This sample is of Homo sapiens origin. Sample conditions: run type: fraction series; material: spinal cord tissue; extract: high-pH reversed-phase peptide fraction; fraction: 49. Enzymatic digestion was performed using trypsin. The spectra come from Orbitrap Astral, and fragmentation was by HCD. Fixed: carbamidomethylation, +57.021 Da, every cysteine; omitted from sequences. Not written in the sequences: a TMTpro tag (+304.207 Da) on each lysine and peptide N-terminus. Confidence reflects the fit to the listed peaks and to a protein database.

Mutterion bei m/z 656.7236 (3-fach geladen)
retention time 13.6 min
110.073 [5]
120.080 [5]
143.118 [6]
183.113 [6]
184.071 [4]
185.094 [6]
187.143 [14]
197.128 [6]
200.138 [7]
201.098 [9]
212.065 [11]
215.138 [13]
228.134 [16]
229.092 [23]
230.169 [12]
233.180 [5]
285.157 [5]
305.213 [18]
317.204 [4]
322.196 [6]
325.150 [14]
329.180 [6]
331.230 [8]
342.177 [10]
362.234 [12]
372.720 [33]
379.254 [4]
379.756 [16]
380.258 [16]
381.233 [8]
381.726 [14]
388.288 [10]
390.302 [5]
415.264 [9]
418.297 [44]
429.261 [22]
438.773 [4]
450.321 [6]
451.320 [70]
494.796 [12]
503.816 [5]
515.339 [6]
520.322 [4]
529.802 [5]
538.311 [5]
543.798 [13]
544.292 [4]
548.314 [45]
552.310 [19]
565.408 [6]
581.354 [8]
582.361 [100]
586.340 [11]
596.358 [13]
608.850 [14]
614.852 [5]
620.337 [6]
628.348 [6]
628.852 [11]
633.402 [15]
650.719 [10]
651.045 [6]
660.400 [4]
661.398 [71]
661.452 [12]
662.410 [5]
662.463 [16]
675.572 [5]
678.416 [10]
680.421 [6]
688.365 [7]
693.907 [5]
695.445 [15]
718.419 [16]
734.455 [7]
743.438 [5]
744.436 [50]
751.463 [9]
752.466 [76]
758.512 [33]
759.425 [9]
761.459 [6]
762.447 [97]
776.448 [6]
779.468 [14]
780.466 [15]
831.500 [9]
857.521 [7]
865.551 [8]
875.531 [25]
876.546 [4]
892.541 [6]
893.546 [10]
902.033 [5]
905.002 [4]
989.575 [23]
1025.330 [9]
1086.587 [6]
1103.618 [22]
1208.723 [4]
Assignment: GWLTINNIGIMK (high, 99%)
PTMs: only the fixed ones; Elemental formula: C78[13C]14H152N18[15N]4O22S; Monoisotopic mass: 1967.1523 Da; Explained intensity: 55%; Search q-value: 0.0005; Protein match: Dynamin-1 (DNM1, Q05193); Protein positions: 524-535; Taxon: Homo sapiens; Measured neutral mass: 1967.149 Da
Fragment annotation:
- y2+, 582.36
- b4+, 762.45
- y4+, 752.47
- b3+, 661.40
- y1+, 451.32
- b4-H2O+, 744.44
- b2+, 548.31
- b5+, 875.53
- b6+, 989.58
- internal-NN, 229.09
- b7+, 1103.62
- whole tag, 305.21
- internal-IN, 228.13
- y3+, 695.45
- a3+, 633.40
- internal-LT-CO, 187.14
- internal-LT, 215.14
- b1+, 362.23
- internal-INN, 342.18
- p-H2O+++, 650.72
- y3-NH3+, 678.42
- internal-NN-CO, 201.10
- y5+, 865.55
- internal-IN-CO, 200.14
- y4-H2O+, 734.46
- b5-H2O+, 857.52
- internal-LT-H2O, 197.13
- p-NH3+++, 651.05
- internal-TIN, 329.18
- b7-NH3+, 1086.59
- internal-NIG, 285.16
- a2+, 520.32
Likely interfering peptide: LPYTIITTPPLK/3 at m/z 655.75, with y3+ 661.45, y4+ 758.51, b4+ 779.47, b5+ 892.54